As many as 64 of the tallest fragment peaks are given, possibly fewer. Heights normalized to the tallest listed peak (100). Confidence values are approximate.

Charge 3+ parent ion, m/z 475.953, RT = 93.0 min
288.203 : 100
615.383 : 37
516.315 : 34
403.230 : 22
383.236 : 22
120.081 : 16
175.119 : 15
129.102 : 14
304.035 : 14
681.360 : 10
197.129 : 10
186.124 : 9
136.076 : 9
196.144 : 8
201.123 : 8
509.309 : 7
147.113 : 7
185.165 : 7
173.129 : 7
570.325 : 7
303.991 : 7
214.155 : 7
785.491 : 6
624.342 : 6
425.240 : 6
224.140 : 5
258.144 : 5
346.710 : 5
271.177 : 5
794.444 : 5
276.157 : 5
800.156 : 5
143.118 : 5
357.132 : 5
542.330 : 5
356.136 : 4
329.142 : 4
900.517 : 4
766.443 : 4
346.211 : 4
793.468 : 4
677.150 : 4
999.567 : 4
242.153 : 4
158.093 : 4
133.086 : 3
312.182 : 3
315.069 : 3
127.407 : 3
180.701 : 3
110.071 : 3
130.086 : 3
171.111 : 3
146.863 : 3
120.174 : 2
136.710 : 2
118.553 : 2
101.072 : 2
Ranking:
1. QLGKVDGIVLDLR (confidence 99%)
Theoretical neutral mass: 1424.8351 Da; Backbone bonds with an ion: 8 of 12; Residues whose order the peaks leave open: Q1-L2, G3-V5, G7-I8
Labelled peaks:
101.072	a1
143.118	int(LG-28)
158.093	y1-17
171.111	int(LG)
175.119	y1
186.124	int(GK)
214.155	a2
224.140	b2-18
242.153	b2
271.177	a3
288.203	y2
312.182	b6-18^2
403.230	y3
509.309	b5-17
516.315	y4
615.383	y5
624.342	b6-17
681.360	b7-17
785.491	y7
794.444	b8-17
900.517	y8

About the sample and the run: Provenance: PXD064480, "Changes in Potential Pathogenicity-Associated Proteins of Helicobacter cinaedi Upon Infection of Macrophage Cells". The sample analysed here came from Helicobacter cinaedi CCUG 18818 = ATCC BAA-847. Conditions of this sample: strain: ATCC BAA-847. Proteins were cut into peptides with trypsin. Instrument | Q Exactive HF.